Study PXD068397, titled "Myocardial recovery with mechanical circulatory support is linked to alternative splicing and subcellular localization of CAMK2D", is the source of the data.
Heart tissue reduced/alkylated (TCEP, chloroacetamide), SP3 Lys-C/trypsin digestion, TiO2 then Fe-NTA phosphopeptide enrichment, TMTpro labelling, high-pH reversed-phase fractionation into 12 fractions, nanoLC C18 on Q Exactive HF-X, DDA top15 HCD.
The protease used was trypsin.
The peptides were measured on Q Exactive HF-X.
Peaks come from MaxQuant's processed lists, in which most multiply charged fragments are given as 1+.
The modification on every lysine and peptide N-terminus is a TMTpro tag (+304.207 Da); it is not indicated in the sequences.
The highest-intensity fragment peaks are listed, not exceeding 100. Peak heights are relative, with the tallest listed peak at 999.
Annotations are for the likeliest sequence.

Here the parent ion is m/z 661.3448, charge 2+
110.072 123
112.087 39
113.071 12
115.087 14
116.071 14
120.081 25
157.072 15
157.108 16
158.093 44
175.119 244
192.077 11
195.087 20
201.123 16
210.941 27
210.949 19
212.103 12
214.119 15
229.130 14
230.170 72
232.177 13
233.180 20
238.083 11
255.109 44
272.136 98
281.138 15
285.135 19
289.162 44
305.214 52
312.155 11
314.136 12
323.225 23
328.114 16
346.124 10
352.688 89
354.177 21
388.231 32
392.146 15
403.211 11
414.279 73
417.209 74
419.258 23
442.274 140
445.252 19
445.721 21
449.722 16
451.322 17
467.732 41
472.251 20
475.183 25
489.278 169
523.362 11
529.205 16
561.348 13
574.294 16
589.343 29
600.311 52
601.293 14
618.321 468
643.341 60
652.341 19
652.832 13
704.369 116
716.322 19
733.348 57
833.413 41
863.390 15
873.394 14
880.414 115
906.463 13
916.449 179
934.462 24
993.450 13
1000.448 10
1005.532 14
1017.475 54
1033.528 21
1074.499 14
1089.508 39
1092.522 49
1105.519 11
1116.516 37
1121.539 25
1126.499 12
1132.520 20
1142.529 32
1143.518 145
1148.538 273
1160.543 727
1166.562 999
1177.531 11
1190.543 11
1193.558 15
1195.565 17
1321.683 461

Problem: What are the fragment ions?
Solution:
175.119  y1 +R
289.162  y2 +N
388.231  y3 +V
489.278  y4 +T
618.321  y5 +E
733.348  y6 +D
880.414  y7 +F
442.274  b1 +H
589.343  b2 +F
704.369  b3 +D
833.413  b4 +E
417.209  b4++
934.462  b5 +T
467.732  b5++
1033.528  b6 +V
574.294  b7++ +N
157.108  y1-H2O
158.093  y1-NH3
272.136  y2-NH3
472.251  y4-NH3
600.311  y5-H2O
601.293  y5-NH3
716.322  y6-NH3
863.390  y7-NH3
916.449  b5-H2O
414.279  a1
561.348  a2
906.463  a5
1005.532  a6
652.341  prec-H2O++
652.832  prec-NH3++
1321.683  prec
328.114  int. DET-H2O
346.124  int. DET
392.146  int. FDE
110.072  Imm-H
112.087  Imm-R-NH3
120.081  Imm-F
305.214  cleaved tag

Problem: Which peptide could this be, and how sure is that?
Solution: {"HFDETVNR": "high"}

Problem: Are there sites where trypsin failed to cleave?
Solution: No.